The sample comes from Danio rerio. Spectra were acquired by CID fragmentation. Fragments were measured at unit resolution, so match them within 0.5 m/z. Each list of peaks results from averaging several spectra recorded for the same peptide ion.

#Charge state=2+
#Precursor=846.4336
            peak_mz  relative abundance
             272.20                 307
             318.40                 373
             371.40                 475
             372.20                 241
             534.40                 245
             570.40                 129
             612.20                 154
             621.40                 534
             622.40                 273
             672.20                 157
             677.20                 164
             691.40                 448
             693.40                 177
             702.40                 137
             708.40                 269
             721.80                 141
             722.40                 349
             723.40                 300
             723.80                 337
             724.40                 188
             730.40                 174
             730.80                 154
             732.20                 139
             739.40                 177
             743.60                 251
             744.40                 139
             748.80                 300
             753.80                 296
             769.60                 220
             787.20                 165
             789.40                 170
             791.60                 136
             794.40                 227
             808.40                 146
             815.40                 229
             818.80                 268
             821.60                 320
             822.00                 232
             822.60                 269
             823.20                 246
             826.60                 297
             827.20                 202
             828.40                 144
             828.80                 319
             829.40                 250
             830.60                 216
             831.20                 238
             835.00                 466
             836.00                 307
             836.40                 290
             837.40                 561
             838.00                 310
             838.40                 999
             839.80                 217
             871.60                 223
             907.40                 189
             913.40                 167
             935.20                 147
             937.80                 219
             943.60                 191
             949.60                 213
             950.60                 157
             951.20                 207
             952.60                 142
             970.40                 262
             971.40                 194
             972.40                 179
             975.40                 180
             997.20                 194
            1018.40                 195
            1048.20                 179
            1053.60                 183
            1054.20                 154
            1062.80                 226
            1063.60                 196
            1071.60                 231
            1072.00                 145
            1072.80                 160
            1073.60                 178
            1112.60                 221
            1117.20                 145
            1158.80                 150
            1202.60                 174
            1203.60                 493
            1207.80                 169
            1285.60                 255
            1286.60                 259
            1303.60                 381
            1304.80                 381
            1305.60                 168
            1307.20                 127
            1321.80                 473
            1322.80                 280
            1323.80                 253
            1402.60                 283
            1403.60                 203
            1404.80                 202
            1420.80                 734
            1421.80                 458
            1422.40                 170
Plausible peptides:
1. DVGTQELQVTSYVPR (0.99)
Mods: none
Elemental formula: C73H118N20O26
Matched intensity: 25%
Backbone bonds with an ion: 8 of 14
Ions assigned:
ion	m/z
y3	371.40
y4	534.40
y5	621.40
y6	722.40
y7	821.60
y8	949.60
y9	1062.80
y12	1420.80
b8	871.60
b10	1071.60
b12	1321.80
b9-H2O	952.60
b10-H2O	1053.60
y2 or b3	272.20
precursor-H2O(2+)	837.40
y5 isotope	622.40
y8 isotope	950.60
b12 isotope	1322.80
y12 isotope	1421.80